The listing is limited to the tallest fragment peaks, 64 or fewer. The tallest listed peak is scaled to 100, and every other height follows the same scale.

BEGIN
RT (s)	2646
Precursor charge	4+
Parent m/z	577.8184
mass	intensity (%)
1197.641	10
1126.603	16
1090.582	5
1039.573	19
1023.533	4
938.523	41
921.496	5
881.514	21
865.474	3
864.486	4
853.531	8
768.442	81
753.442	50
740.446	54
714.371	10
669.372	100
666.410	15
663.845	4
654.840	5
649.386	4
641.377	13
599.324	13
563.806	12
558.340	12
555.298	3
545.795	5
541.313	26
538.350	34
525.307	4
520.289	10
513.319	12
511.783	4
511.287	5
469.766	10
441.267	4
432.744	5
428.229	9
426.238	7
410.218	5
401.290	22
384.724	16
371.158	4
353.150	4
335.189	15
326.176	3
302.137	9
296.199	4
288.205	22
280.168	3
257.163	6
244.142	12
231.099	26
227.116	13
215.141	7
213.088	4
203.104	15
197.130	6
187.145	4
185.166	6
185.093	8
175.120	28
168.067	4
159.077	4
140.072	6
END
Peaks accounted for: [(159.08, "int. AS"), (175.12, "y1+"), (185.09, "int. PS"), (187.15, "int. IT-CO"), (197.13, "int. IT-H2O"), (203.10, "int. TE-CO"), (213.09, "int. TE-H2O"), (215.14, "int. IT"), (227.12, "b2-NH3+"), (231.10, "int. TE"), (244.14, "b2+"), (288.21, "y2+"), (302.14, "int. TEA"), (335.19, "b6++"), (384.72, "b7++"), (401.29, "y3+"), (410.22, "b4-H2O+"), (426.24, "int. PSLQ"), (428.23, "b4+"), (432.74, "y7-NH3++"), (441.27, "b8++"), (469.77, "y8++"), (511.29, "y9-H2O++"), (513.32, "a5+"), (520.29, "y9++"), (525.31, "int. PSLQV"), (538.35, "y4+"), (541.31, "b5+"), (555.30, "y10-NH3++"), (563.81, "y10++"), (599.32, "y11++"), (641.38, "a6+"), (649.39, "y5-NH3+"), (654.84, "y12-H2O++"), (663.85, "y12++"), (666.41, "y5+"), (669.37, "b6+"), (740.45, "a7+"), (753.44, "y6+"), (768.44, "b7+"), (921.50, "y8-NH3+"), (938.52, "y8+"), (1039.57, "y9+"), (1126.60, "y10+"), (1197.64, "y11+")]
Match: SRPSLQVITEASTGQSQHLIR
P(correct): 99%
Modified residues: none
Elemental formula: C97H166N32O33
Monoisotopic mass: 2307.2295 Da
Mass error: +6.5 ppm
Cleavages seen: 17 of 20
Protein's organism: Homo sapiens
Neutral mass: 2307.244 Da

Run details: The sample material stems from Homo sapiens. Peptides were produced with trypsin as the protease. Method used for fragmentation: HCD.